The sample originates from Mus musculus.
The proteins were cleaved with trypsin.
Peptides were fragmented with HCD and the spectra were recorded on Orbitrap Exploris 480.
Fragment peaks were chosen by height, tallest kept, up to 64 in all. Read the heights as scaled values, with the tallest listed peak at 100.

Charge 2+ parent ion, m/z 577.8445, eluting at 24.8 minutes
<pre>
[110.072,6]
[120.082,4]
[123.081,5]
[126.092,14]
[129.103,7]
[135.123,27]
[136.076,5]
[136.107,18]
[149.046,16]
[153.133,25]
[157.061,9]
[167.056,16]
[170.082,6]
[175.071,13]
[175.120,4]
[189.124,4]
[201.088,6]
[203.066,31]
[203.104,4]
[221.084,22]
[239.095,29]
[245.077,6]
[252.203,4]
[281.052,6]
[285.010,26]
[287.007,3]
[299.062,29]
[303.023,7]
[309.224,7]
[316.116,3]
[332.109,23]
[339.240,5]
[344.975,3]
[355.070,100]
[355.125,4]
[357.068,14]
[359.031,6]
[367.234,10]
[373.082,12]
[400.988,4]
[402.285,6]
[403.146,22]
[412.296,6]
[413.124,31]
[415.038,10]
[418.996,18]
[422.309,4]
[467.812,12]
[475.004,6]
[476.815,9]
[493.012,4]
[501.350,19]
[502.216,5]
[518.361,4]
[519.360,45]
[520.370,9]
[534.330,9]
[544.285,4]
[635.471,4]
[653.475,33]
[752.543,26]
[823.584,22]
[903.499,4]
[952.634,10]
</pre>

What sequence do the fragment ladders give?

From precursor m/z 577.8445 and charge 2+, the neutral mass comes to 1153.674 Da.

y series | from C-terminus | start H2O + H+ (19.018):
y1 153.133: +134.115 = K(+6.02)
y2 252.203: +99.070 = V
y3 309.224: +57.021 = G
y4 422.309: +113.085 = L/I
y5 519.360: +97.051 = P
y6 653.475: +134.115 = K(+6.02)
y7 752.543: +99.068 = V
y8 823.584: +71.041 = A
y9 952.634: +129.050 = E
The gap from the last y ion to the whole peptide (MH+) is 202.05, which corresponds to perhaps D + S (order unknown)

From the N-terminus, the b series, with one proton (1.007) as its origin:
b2 203.066: +202.059 = perhaps A + M, or D + S (order unknown)
b3 332.109: +129.043 = E
b4 403.146: +71.037 = A
b5 502.216: +99.070 = V
b 903.499: +401.283 = a stretch of undetermined residues
MH+ less water exceeds the last b ion by 233.17, corresponding to a stretch of undetermined residues

What the steps support is [202.059]EAVK(+6)PLGVK(+6); they leave the rest open. I and L are not distinguished.

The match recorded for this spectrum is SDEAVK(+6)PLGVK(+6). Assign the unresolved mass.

202.059 Da is SD, whose residues add up to 202.059.
Whole peptide: calculated 1153.675 Da, measured 1153.674.

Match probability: 0.99
Fragment annotation: {"135.123": "y1-18", "136.107": "y1-17", "153.133": "y1", "175.071": "a2", "203.066": "b2", "252.203": "y2", "309.224": "y3", "316.116": "int DEA", "332.109": "b3", "367.234": "int PLGV", "402.285": "int AVK(+6)P", "403.146": "b4", "412.296": "y8^2", "422.309": "y4", "467.812": "y9-18^2", "476.815": "y9^2", "502.216": "b5", "519.360": "y5", "534.330": "y10^2", "653.475": "y6", "752.543": "y7", "823.584": "y8", "903.499": "b9", "952.634": "y9"}